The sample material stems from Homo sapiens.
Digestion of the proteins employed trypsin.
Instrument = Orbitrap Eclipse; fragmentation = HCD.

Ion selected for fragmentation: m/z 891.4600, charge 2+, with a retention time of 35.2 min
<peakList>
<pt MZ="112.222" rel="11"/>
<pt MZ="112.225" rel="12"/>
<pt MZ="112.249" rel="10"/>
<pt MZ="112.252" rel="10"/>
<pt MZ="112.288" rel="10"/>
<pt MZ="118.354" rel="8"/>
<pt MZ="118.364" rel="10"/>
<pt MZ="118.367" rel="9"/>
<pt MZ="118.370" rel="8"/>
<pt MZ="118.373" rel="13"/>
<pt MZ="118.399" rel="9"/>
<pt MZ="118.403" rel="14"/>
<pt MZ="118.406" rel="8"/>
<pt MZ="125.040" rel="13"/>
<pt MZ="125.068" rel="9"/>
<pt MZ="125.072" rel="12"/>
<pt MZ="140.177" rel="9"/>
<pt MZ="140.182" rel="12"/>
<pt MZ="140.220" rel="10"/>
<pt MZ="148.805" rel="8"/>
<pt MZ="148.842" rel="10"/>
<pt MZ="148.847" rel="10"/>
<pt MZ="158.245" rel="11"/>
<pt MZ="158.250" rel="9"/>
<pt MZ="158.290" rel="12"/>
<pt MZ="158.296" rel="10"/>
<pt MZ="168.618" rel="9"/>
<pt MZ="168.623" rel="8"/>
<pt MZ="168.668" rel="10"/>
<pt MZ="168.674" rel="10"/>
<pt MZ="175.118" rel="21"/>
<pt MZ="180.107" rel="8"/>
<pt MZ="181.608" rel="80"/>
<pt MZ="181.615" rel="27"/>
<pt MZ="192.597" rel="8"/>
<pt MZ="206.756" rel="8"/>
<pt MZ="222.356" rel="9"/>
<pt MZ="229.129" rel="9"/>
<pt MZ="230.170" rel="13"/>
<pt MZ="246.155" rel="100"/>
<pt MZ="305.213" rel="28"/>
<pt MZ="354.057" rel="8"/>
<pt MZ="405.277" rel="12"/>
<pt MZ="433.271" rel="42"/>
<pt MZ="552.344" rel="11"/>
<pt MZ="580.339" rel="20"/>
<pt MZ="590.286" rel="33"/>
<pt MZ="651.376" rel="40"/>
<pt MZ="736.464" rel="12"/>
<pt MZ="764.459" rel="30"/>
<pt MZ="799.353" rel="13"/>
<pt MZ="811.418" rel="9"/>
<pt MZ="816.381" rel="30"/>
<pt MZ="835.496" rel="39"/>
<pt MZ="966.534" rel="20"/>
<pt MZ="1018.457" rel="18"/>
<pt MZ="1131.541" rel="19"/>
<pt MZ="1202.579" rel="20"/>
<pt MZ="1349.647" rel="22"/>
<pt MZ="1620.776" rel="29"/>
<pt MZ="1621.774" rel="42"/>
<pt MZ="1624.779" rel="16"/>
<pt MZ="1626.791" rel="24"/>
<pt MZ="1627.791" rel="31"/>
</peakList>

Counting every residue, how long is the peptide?
Residue count: 14.

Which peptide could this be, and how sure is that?
[TMTpro]-QFALAMPEATGDAR
Confidence in the match: 0.99

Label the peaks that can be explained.
y1 = 175.118, y2-NH3 = 229.129, y2 = 246.155, cleaved tag = 305.213, a1 = 405.277, b1 = 433.271, a2 = 552.344, b2 = 580.339, y6 = 590.286, b3 = 651.376, a4 = 736.464, b4 = 764.459, y8-NH3 = 799.353, y8 = 816.381, b5 = 835.496, b6 = 966.534, y10 = 1018.457, y11 = 1131.541, y12 = 1202.579, y13 = 1349.647

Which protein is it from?
Probable cysteine--tRNA ligase, mitochondrial (CARS2, Q9HA77), residues 499 to 512.